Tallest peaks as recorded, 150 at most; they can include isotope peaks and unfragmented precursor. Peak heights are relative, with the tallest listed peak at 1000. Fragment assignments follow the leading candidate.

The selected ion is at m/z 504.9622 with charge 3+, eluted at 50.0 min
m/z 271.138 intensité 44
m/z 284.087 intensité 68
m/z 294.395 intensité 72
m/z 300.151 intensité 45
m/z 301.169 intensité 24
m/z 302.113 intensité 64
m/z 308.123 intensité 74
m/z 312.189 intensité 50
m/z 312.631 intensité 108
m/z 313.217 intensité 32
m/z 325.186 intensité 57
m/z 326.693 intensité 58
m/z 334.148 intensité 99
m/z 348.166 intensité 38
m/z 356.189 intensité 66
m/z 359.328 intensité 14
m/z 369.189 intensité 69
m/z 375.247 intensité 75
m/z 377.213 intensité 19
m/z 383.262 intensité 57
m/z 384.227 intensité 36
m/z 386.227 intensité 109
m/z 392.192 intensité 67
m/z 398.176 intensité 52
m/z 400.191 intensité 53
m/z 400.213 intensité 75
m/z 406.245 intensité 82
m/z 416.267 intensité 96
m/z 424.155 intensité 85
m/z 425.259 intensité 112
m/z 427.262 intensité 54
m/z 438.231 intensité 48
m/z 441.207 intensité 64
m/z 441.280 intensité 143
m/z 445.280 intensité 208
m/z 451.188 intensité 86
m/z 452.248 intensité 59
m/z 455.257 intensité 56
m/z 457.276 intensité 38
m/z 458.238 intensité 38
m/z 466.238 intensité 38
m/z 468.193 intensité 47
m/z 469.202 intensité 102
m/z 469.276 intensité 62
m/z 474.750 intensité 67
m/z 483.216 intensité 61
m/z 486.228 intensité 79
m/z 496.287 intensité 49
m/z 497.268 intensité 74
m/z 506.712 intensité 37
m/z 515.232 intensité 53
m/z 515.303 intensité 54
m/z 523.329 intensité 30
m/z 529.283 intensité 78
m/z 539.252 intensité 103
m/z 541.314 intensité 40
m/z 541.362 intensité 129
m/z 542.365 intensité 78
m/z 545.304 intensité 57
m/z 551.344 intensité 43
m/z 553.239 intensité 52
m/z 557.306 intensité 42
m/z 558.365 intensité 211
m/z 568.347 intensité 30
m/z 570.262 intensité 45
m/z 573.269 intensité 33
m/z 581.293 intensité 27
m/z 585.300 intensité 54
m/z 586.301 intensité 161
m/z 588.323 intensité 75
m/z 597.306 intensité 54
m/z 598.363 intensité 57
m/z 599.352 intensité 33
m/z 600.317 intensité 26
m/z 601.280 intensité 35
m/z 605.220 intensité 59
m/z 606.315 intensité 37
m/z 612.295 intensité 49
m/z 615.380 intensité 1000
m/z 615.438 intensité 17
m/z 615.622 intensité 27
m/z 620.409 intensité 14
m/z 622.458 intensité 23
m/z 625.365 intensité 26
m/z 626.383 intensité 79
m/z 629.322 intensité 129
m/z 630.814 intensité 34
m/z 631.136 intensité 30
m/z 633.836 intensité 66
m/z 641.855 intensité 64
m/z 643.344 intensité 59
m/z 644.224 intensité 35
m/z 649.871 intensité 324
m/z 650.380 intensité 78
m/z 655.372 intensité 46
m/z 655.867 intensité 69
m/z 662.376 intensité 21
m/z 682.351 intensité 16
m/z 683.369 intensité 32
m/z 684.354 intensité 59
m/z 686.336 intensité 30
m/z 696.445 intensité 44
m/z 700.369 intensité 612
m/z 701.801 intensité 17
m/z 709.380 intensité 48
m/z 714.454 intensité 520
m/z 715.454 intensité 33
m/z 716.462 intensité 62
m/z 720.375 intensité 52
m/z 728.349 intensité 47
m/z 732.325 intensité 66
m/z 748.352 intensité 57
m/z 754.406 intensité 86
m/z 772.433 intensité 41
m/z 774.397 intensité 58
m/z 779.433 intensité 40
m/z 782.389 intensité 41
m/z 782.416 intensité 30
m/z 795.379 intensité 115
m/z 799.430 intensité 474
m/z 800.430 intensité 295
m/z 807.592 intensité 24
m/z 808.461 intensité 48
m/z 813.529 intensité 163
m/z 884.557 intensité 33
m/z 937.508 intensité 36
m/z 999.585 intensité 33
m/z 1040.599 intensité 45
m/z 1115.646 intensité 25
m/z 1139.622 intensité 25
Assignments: [(445.280, "y4"), (558.365, "y5"), (615.380, "y6"), (714.454, "y7"), (813.529, "y8"), (884.557, "y9"), (999.585, "y10"), (557.306, "y11++"), (649.871, "y13++"), (629.322, "b6"), (700.369, "b7"), (799.430, "b8"), (400.213, "b8++"), (1139.622, "b12"), (427.262, "y4-H2O"), (598.363, "y6-NH3"), (496.287, "b5-H2O"), (497.268, "b5-NH3"), (612.295, "b6-NH3"), (682.351, "b7-H2O"), (782.389, "b8-NH3"), (937.508, "b10-H2O"), (715.454, "y7 isotope"), (800.430, "b8 isotope")]
Proposed sequence: TIGKNDAVVGLANIK (almost certain)
Molecular formula: C66H117N19O21; Calculated mass: 1511.8671 Da; Precursor mass error: -1.6 ppm; Backbone bonds with an ion: 10 of 14; Protein match: Hypothetical lipoprotein (Fjoh_0820, A5FLS2); Residues: 278-292; Taxon: Flavobacterium johnsoniae; Order not shown by the fragments: T1-I2, G3-K4, N13-K15

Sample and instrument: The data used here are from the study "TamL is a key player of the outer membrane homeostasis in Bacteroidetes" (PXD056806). Organism: Flavobacterium johnsoniae. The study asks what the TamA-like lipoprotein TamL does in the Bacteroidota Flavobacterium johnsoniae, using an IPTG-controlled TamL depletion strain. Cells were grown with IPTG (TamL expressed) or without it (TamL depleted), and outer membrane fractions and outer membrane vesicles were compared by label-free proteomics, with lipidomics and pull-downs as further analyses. Experimental condition: medium: CYE medium. The sample was digested using trypsin. Measurements were performed with timsTOF Pro as the instrument.